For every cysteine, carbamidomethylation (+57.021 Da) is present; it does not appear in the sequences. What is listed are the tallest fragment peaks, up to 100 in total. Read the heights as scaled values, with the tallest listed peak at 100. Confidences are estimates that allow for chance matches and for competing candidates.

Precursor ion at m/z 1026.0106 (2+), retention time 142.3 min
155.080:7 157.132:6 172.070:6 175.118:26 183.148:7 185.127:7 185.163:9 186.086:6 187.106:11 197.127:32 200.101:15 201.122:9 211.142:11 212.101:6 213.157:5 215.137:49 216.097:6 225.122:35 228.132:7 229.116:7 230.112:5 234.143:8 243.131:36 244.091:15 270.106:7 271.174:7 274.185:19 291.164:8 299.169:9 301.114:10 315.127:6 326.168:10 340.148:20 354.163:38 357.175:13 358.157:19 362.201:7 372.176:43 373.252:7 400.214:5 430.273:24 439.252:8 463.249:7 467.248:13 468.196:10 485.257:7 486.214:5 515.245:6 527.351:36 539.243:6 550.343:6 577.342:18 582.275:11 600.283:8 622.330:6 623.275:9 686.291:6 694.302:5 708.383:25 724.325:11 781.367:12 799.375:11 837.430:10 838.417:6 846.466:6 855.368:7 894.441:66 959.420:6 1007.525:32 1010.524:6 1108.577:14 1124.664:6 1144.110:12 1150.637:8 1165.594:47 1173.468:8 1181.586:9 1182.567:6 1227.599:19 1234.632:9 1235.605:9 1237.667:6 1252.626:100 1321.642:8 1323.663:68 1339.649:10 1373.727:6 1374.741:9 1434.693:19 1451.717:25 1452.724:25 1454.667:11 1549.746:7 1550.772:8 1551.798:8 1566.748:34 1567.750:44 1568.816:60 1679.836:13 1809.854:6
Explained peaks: 175.118 = y1 | 200.101 = int. QA | 201.122 = int. LD-CO | 215.137 = a2 | 216.097 = int. ASG | 225.122 = b2-H2O | 229.116 = int. LD | 243.131 = b2 | 244.091 = int. DQ | 274.185 = y2 | 315.127 = int. DQA | 340.148 = int. ELD-H2O | 354.163 = b3-H2O | 357.175 = int. LDQ | 358.157 = int. ELD | 372.176 = b3 | 373.252 = y3 | 430.273 = y4 | 467.248 = b4-H2O | 485.257 = b4 | 486.214 = int. ELDQ | 577.342 = y5 | 582.275 = b5-H2O | 600.283 = b5 | 708.383 = y6 | 781.367 = b7-H2O | 799.375 = b7 | 837.430 = y7 | 894.441 = y8 | 1007.525 = y9 | 1108.577 = y10 | 1165.594 = y11 | 1235.605 = y12-NH3 | 1252.626 = y12 | 1323.663 = y13 | 1434.693 = y14-NH3 | 1451.717 = y14 | 1452.724 = y14 iso1 | 1566.748 = y15 | 1567.750 = y15 iso1 | 1679.836 = y16
What it could be:
* EIELDQASGTLGEMFGVVR, 99%
PTMs: none | Formula: C88H143N23O31S | Precursor error: +1.2 ppm | Matched intensity: 64% | Backbone bonds with an ion: 17 of 18 | Precursor neutral mass: 2050.007 Da

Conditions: Cleavage enzyme: trypsin. Measured on Q Exactive.